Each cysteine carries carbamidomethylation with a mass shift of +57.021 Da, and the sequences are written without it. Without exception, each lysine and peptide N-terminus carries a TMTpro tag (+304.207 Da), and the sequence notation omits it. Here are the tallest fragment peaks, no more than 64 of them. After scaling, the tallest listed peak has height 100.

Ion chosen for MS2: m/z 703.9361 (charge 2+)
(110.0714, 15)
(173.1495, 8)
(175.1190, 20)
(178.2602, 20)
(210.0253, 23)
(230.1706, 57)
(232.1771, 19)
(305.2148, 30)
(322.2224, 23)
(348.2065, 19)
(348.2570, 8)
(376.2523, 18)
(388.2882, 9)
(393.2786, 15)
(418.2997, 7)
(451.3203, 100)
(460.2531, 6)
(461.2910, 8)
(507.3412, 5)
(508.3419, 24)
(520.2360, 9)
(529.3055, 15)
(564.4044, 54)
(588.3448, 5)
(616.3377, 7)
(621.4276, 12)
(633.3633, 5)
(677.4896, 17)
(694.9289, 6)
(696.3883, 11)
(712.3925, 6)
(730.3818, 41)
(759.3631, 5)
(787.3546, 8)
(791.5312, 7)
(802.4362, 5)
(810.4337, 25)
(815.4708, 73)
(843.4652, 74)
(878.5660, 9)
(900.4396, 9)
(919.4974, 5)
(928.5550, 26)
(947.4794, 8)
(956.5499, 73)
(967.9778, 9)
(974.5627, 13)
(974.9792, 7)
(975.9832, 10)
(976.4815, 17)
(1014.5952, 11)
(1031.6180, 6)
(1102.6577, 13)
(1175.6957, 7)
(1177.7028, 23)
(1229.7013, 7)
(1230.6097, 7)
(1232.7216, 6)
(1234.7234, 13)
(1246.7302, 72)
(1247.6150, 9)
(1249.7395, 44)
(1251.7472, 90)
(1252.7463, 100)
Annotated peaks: 451.3203: y1 +K, 564.4044: y2 +L, 677.4896: y3 +I, 791.5312: y4 +N, 878.5660: y5 +S, 1031.6180: y6 +H(ox), 376.2523: b1 +A, 529.3055: b2 +H(ox), 616.3377: b3 +S, 730.3818: b4 +N, 843.4652: b5 +I, 956.5499: b6 +L, 1014.5952: y6-17, 348.2570: a1, 588.3448: a3, 815.4708: a5, 928.5550: a6, 694.9289: p-18^2+, 110.0714: immonium H, 305.2148: tag ion
Best candidate: AH(ox)SNILK, 90%
Calculated monoisotopic mass: 1405.8538 Da; Mass error: +2.7 ppm; Share of listed intensity explained: 42%; Organism: Mus musculus; Measured neutral mass: 1405.858 Da; Order taken from the database: none

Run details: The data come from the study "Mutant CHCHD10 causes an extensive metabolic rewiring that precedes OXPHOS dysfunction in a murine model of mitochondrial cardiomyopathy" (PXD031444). The biological source of the sample is Mus musculus. Sample details: material: heart. Digestion was done with trypsin. These are HCD spectra acquired on Orbitrap Fusion Lumos.